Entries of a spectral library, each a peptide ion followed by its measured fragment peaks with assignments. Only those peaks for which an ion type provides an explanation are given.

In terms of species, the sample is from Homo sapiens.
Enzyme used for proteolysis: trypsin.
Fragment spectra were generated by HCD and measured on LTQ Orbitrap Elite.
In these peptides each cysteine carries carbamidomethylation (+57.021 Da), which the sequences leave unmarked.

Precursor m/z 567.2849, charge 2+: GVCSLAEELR
129.1025  73 [a2]
133.0432  76 [imm. C(cam)]
157.0973  27 [b2]
158.0904  4 [y1-NH3]
175.1192  20 [y1]
201.0872  3 [int. AE]
220.0754  13 [int. CS-CO]
230.0595  7 [int. CS-H2O]
248.0701  19 [int. CS]
271.1767  3 [y2-NH3]
288.2032  33 [y2]
289.1329  3 [a3]
317.1277  16 [b3]
330.1301  3 [int. AEE]
343.1436  15 [int. CSL-H2O]
361.1545  10 [int. CSL]
386.1473  3 [b4-H2O]
399.2338  2 [y3-H2O]
404.1608  2 [b4]
417.2458  17 [y3]
480.2353  6 [y8-H2O++]
489.2434  9 [y8++]
528.2813  2 [y4-H2O]
546.2892  33 [y4]
599.3152  2 [y5-H2O]
600.3029  2 [y5-NH3]
617.3263  100 [y5]
730.4108  53 [y6]
799.4351  4 [y7-H2O]
817.4431  82 [y7]
960.4478  4 [y8-NH3]
977.4733  60 [y8]
Probability: 99%

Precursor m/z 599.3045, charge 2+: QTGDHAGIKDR
110.0718  14 [imm. H]
112.0874  5 [imm. R-NH3]
129.0662  3 [int. AG]
158.0926  5 [y1-NH3]
175.1193  58 [y1]
202.1188  3 [a2]
209.1037  2 [int. HA]
212.1033  7 [b2-H2O]
213.0871  4 [b2-NH3]
230.1138  4 [b2]
244.1295  6 [int. KD]
269.1247  2 [b3-H2O]
290.1461  8 [y2]
357.2140  4 [int. IKD]
384.1512  16 [b4-H2O]
398.7253  27 [y7++]
418.2414  12 [y3]
456.2396  2 [y8++]
484.7497  8 [y9++]
521.2084  3 [b5-H2O]
522.1953  16 [b5-NH3]
526.2686  2 [y10-H2O++]
531.3304  3 [y4]
535.2743  10 [y10++]
539.2214  3 [b5]
588.3480  31 [y5]
590.2972  55 [parent-H2O++]
590.7924  100 [parent-NH3++]
593.2319  7 [b6-NH3]
650.2545  5 [b7-NH3]
659.3851  29 [y6]
763.3378  3 [b8-NH3]
796.4446  20 [y7]
968.4930  11 [y9]
1005.4764  3 [b10-H2O]
1006.4667  4 [b10-NH3]
1069.5419  3 [y10]
Probability: 99%